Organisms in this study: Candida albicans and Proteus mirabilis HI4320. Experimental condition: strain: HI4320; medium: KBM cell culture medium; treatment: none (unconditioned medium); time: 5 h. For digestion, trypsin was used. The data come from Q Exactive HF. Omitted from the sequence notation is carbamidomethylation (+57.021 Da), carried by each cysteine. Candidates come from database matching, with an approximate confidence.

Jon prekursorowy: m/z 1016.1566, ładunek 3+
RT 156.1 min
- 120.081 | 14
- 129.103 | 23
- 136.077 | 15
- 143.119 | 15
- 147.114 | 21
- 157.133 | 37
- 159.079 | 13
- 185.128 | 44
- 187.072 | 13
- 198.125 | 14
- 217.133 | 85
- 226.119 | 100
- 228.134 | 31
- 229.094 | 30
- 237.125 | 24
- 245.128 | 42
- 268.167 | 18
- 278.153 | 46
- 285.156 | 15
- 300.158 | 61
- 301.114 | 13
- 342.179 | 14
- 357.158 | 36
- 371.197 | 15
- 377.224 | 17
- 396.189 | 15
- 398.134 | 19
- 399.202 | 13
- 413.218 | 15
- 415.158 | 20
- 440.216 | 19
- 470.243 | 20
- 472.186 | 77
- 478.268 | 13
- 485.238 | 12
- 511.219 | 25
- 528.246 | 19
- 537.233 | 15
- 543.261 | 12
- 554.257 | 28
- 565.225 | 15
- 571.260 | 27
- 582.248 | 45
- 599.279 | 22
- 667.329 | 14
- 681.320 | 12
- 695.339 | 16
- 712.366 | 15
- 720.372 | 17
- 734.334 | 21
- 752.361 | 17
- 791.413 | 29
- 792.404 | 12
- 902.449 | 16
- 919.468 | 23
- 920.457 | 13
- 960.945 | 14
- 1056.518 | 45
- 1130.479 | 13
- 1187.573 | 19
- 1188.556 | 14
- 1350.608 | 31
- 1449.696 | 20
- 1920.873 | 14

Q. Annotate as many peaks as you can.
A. {"y1 +K": 147.114, "y2 +M": 278.153, "y3 +V": 377.224, "y4 +T": 478.268, "y6 +QN": 720.372, "y7 +A": 791.413, "y8 +Q": 919.468, "y9 +H": 1056.518, "y10 +M": 1187.573, "y11 +Y": 1350.608, "y12 +V": 1449.696, "y16": 1920.873, "y16^2+": 960.945, "b2 +AL": 185.128, "b3 +D": 300.158, "b4 +A": 371.197, "b5 +N": 485.238, "b6 +N": 599.279, "b7 +I": 712.366, "y1-18": 129.103, "y8-17": 902.449, "b6-17": 582.248, "b7-17": 695.339, "b8-17": 752.361, "a2": 157.133, "int DA-28": 159.079, "int DA": 187.072, "int PQ-28": 198.125, "int PF-28": 217.133, "int PQ": 226.119, "int NI": 228.134, "int NN": 229.094, "int PF": 245.128, "int GIP": 268.167, "int NIG": 285.156, "int DAN": 301.114, "int NNI": 342.179, "int PQM": 357.158, "int NNIG": 399.202, "int ANNI": 413.218, "int DANN": 415.158, "int PFPQ": 470.243, "int PQMD": 472.186, "int PQMDV": 571.260, "imm. F": 120.081, "imm. Y": 136.077}

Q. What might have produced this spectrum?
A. ALDANNIGIPFPQMDVYMHQAQNTVMK
Assignment confidence: almost certain, 99%